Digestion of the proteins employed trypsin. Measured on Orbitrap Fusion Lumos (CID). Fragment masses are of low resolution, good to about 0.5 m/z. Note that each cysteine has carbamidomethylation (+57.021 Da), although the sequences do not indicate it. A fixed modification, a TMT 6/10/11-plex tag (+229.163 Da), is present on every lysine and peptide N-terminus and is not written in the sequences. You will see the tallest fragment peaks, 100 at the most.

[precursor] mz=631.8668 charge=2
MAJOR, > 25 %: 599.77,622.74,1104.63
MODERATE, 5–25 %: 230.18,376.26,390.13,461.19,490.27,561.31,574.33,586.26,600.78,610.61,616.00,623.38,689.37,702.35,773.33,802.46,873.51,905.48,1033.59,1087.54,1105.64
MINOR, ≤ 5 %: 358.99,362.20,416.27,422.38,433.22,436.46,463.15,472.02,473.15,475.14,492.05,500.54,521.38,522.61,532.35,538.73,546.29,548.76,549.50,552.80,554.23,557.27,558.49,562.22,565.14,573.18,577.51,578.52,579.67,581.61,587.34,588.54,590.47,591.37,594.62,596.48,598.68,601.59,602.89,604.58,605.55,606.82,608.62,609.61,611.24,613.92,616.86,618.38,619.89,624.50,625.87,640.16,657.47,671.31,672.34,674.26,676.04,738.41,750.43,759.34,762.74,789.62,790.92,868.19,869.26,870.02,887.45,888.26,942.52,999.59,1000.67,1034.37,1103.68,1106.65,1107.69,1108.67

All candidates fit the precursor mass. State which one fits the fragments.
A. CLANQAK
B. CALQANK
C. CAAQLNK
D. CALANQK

B, CALQANK. Count of matched b and y ions: 6 for A, 12 for B, 9 for C and 10 for D.

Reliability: confident, 99%
Labelled peaks: 362.20 a(1) | 376.26 y(1) | 390.13 b(1) | 433.22 a(2) | 461.19 b(2) | 490.27 y(2) | 546.29 a(3) | 561.31 y(3) | 562.22 y(3) isotope | 574.33 b(3) | 622.74 parent-H2O++ | 672.34 y(4)-NH3 | 689.37 y(4) | 702.35 b(4) | 773.33 b(5) | 802.46 y(5) | 873.51 y(6) | 887.45 b(6) | 888.26 b(6) isotope